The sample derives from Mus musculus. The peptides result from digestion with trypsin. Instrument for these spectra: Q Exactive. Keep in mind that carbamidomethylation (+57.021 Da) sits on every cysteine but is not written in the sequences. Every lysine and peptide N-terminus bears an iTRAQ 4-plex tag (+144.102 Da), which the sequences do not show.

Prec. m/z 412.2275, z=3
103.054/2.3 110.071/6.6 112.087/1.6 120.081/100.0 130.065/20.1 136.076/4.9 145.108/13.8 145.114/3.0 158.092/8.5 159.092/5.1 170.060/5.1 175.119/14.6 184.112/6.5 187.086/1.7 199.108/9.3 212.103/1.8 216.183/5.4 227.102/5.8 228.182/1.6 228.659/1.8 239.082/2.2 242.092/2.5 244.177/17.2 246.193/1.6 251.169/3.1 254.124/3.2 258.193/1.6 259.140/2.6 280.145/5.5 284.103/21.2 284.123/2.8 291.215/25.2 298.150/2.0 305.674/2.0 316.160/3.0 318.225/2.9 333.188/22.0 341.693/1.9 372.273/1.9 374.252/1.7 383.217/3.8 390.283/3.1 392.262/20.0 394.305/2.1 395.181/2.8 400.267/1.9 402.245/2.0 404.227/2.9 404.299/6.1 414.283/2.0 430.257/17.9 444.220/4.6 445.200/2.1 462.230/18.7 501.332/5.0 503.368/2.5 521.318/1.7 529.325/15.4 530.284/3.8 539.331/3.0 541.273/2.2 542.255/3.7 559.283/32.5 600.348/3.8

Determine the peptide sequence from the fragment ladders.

Converting the precursor at m/z 412.2275 (3+) to neutral mass gives 1233.661 Da.

y-ion series, C-terminus onward, starting at 19.018 (water plus a proton):
y1 175.119: +156.101 = R
y3 333.188: +158.069 = a gap that could be A + S, or G + T
y4 462.230: +129.042 = E
y5 559.283: +97.053 = P
Difference between MH+ and the last y ion: 675.38 = a gap (residues unknown)

b series, N-terminal residue first, counted from a proton (1.007):
b1 244.177: +243.170 = V with the terminal +144.10
b2 430.257: +186.080 = W
b3 529.325: +99.068 = V

The complement of y 559.283 lies 147.07 from b 529.325: F

Combined: VWVFPE[gap 158.069]R. These steps give only the mass of each gap.

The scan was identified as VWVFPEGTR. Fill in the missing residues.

158.069 = GT (calculated 158.069)
The whole peptide comes to 1233.663 Da, against 1233.661 measured.

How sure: 99%
Peak annotations: {"imm. F": 120.081, "y5": 559.283, "y3": 333.188, "y4": 462.230, "b2": 430.257, "b1": 244.177, "b3": 529.325, "y1": 175.119, "intact tag": 145.108, "int. PE-CO": 199.108, "y1-NH3": 158.092, "int. PE": 227.102, "y5^2": 280.145, "a1": 216.183, "imm. W": 159.092, "a3": 501.332, "y4-H2O": 444.220, "y5-NH3": 542.255, "y3-NH3": 316.160, "int. PEG": 284.123, "y2-NH3": 259.140, "y5-H2O": 541.273, "y4-NH3": 445.200, "imm. R-NH3": 112.087}